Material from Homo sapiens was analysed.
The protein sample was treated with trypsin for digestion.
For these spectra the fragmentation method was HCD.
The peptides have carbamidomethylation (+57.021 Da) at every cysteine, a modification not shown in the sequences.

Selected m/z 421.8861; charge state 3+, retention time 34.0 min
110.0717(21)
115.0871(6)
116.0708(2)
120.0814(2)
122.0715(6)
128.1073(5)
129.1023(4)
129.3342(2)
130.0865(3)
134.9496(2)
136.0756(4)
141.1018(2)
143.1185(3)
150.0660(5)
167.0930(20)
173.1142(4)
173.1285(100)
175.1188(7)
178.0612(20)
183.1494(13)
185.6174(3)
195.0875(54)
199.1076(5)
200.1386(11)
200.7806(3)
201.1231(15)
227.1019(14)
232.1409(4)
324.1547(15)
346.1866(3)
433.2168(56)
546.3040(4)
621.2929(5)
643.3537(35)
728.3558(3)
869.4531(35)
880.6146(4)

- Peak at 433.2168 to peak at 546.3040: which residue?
  The distance between the peaks is 113.0872, which fits the residue mass of leucine or isoleucine (L/I), 113.0841.

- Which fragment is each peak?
  y1+ +R at 175.12, y2+ +G at 232.14, y3+ +N at 346.19, y4+ +S at 433.22, y5+ +L at 546.30, y6+ +P at 643.35, y8+ +PE at 869.45, b2+ +SL at 201.12, b6+ at 621.29, a2+ at 173.13, internal GH-CO at 167.09, internal GH at 195.09, internal PE-CO at 199.11, internal PE at 227.10, internal PEP at 324.15, immonium H at 110.07

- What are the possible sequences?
  SLGHPEPLSNGR - 99%

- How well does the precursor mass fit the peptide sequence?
  With a calculated m/z of 421.8862, the error comes to -0.2 ppm.